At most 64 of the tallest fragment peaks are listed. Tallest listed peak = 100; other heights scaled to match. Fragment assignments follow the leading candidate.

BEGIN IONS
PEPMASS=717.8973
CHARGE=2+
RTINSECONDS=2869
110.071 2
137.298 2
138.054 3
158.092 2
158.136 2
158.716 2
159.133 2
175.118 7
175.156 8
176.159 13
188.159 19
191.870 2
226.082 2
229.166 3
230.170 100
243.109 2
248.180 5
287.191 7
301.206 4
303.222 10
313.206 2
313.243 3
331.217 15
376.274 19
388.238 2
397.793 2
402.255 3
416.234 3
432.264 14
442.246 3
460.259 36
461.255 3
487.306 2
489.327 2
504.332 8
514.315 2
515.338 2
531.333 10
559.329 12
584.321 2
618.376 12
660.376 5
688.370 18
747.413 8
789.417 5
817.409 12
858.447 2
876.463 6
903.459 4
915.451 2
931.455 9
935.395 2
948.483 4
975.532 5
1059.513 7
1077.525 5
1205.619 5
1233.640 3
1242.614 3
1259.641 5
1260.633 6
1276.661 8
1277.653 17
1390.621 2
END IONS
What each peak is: y1 376.274, y2 504.332, y3 618.376, y4 747.413, y5 876.463, y6 975.532, b1 331.217, b2 460.259, b3 559.329, b4 688.370, b5 817.409, b6 931.455, b7 1059.513, y2-NH3 487.306, y5-H2O 858.447, b2-H2O 442.246, a1 303.222, a2 432.264, a3 531.333, a4 660.376, a5 789.417, a6 903.459, internal NQ 243.109, whole tag 230.170
Proposed peptide: (tmt)-TEVEENQK(tmt)
Reliability: 99%
Not ruled out: none
Modified residues: a TMT 6/10/11-plex tag on the N-terminus and a TMT 6/10/11-plex tag on K8
Calculated mass: 1433.7768 Da
Explained intensity: 65%
Bonds covered: 7 of 7
Precursor neutral mass: 1433.780 Da
Residues whose order the peaks leave open: none

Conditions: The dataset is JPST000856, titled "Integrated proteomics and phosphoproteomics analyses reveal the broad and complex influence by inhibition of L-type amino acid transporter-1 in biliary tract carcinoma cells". The sample was prepared from Homo sapiens. Experimental condition: strain: KKU-213; material: biliary tract cancer cells; extract: whole proteome. Proteins were cut into peptides with trypsin. Instrument used: Q Exactive.